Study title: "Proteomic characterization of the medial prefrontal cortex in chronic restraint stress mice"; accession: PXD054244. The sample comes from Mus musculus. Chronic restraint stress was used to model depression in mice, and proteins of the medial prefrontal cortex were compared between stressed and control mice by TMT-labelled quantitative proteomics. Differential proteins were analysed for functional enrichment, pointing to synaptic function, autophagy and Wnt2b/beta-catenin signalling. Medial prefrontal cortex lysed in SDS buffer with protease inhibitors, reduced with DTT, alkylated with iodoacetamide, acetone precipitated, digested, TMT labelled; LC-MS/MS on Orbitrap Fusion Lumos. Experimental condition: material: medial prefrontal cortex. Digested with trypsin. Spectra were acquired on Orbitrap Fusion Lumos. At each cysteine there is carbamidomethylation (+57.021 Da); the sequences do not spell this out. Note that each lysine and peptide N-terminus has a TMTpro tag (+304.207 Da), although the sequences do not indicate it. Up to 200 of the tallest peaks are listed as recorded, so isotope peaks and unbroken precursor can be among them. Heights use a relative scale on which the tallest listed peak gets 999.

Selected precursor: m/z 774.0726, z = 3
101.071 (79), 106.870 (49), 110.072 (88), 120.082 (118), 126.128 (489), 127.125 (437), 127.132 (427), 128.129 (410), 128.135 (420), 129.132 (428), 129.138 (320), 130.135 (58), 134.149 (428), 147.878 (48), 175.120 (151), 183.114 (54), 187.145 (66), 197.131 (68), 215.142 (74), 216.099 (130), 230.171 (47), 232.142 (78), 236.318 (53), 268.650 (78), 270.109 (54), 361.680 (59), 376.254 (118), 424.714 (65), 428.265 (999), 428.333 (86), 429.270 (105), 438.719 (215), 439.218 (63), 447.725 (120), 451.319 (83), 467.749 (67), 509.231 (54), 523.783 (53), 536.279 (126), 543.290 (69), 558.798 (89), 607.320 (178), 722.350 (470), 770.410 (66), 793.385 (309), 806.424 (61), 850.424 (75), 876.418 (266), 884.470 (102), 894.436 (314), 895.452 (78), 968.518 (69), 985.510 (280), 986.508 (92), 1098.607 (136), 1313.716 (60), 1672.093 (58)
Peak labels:
| m/z | ion |
|---|---|
| 175.120 | y1 +R |
| 232.142 | y2 +G |
| 428.265 | y4 +PV |
| 543.290 | y5 +D |
| 770.410 | y7 +NI |
| 884.470 | y8 +N |
| 985.510 | y9 +T |
| 1098.607 | y10 +I |
| 376.254 | b1 +A |
| 536.279 | b2 +C |
| 607.320 | b3 +A |
| 722.350 | b4 +D |
| 793.385 | b5 +A |
| 894.436 | b6 +T |
| 876.418 | b6-H2O |
| 187.145 | int(TL-CO) |
| 197.131 | int(PV) |
| 215.142 | int(TL) |
| 216.099 | int(SQ) |
| 101.071 | immonium Q |
| 126.128 | tag reporter |
| 127.125 | tag reporter |
| 127.132 | tag reporter |
| 128.129 | tag reporter |
| 128.135 | tag reporter |
| 129.132 | tag reporter |
| 129.138 | tag reporter |
| 130.135 | tag reporter |
| 134.149 | tag reporter |
| 429.270 | y4 13C |
| 986.508 | y9 13C |
Sequences that fit:
1. ACADATLSQITNNIDPVGR	0.99
Mods: only the fixed ones
Elemental formula: C90[13C]7H163N27[15N]2O34S
Matched intensity: 80%
Protein's organism: Mus musculus
Order not shown by the fragments: L7-Q9, N13-I14, P16-V17